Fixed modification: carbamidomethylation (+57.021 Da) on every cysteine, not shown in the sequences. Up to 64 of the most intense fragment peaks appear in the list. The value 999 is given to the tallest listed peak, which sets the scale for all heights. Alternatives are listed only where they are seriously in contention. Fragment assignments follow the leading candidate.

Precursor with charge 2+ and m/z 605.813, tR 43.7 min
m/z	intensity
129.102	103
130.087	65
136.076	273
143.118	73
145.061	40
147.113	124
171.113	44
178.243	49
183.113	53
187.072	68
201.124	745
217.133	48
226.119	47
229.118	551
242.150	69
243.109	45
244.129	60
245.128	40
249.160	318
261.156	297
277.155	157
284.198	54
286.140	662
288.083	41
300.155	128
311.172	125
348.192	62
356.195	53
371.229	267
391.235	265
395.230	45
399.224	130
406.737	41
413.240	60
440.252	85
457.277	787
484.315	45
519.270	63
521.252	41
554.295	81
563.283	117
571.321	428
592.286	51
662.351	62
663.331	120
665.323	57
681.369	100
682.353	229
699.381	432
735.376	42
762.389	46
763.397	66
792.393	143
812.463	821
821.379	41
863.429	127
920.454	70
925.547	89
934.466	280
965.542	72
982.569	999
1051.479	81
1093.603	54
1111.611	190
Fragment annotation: y1 at 147.113, y7 at 735.376, y8 at 792.393, y9 at 863.429, y10 at 934.466, b2 at 277.155, b3 at 348.192, y1-H2O at 129.102, y1-NH3 at 130.087, y2-NH3 at 201.124, a2 at 249.160, imm. Y at 136.076
Peptide matches:
* YLAAGMGDTIAK: 0.90
Molecular formula: C53H87N13O17S
Monoisotopic mass: 1209.6064 Da
Matched intensity: 22%
Bonds covered: 5 of 11
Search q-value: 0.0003
Observed mass: 1209.611 Da
Stretches of unproven order: Y1-L2, M6-A11
Probable second peptide in the scan: VEGLLQNPVNK [z=2] - b2 at 229.118, y2 at 261.156, b3 at 286.140, b4 at 399.224, y4 at 457.277, y5 at 571.321, y6 at 699.381, y7 at 812.463, y8 at 925.547, y9 at 982.569, y10 at 1111.611

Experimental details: Taxon: Moorella thermoacetica ATCC 39073. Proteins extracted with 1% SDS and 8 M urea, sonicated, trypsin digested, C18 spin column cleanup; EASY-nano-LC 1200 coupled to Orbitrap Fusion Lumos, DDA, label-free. Sample details: strain: ATCC 39073. The protease used was trypsin. Run on Orbitrap Fusion Lumos, fragmented with HCD.